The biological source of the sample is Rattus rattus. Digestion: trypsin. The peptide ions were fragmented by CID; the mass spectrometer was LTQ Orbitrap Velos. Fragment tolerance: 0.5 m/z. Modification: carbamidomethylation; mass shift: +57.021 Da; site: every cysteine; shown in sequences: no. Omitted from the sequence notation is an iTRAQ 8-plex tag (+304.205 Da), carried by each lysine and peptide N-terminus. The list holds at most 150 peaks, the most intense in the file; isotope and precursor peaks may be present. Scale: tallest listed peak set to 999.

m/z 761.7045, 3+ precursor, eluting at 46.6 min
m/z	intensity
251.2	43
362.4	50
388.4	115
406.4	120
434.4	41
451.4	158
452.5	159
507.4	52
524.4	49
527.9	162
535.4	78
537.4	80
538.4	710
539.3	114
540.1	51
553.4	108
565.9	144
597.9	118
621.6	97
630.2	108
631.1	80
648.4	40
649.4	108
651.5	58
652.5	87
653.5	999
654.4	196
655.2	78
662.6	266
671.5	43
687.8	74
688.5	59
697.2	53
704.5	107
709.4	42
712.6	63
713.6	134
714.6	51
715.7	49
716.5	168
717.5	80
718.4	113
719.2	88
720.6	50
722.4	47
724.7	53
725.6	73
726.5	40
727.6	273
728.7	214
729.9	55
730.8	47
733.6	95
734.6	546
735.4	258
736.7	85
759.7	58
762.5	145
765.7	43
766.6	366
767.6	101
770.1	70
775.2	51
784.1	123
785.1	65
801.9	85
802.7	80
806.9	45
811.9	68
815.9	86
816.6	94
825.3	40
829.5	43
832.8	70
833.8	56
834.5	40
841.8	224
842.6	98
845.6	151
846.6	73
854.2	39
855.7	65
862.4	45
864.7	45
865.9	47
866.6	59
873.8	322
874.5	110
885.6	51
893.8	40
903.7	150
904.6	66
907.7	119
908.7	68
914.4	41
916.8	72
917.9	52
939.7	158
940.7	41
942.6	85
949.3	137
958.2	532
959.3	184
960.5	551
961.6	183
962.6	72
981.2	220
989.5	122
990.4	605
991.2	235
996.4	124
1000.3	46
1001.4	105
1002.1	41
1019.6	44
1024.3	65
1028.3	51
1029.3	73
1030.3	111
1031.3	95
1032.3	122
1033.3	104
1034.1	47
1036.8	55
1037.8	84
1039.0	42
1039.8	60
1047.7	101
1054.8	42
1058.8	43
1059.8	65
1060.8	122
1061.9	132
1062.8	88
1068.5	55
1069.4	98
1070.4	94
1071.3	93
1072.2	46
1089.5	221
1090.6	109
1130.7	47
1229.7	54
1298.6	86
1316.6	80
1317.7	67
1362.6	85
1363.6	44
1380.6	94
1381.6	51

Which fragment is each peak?
b1 406.4
y1-NH3 434.4
y1 451.4
y5++ 452.5
y7++ 524.4
b2-H2O 535.4
y2 538.4
y2 M+1 539.3
b2 553.4
y8++ 597.9
y3 653.5
y3 M+1 654.4
y9++ 662.6
b3 716.5
b3 M+1 717.5
y4 766.6
y4 M+1 767.6
b11++ 815.9
b4 845.6
b4 M+1 846.6
b12++ 873.8
y5 903.7
y5 M+1 904.6
y13++ 939.7
b5 960.5
b5 M+1 961.6
y7 1047.7
b6 1089.5
b6 M+1 1090.6
b9-H2O 1362.6
b9-H2O M+1 1363.6
b9 1380.6
b9 M+1 1381.6

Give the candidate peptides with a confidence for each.
1. TFYEDEM[Oxidation]GSHLDSK - very high, 99%

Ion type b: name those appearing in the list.
b1, b2, b3, b4, b5, b6, b9, b11 and b12.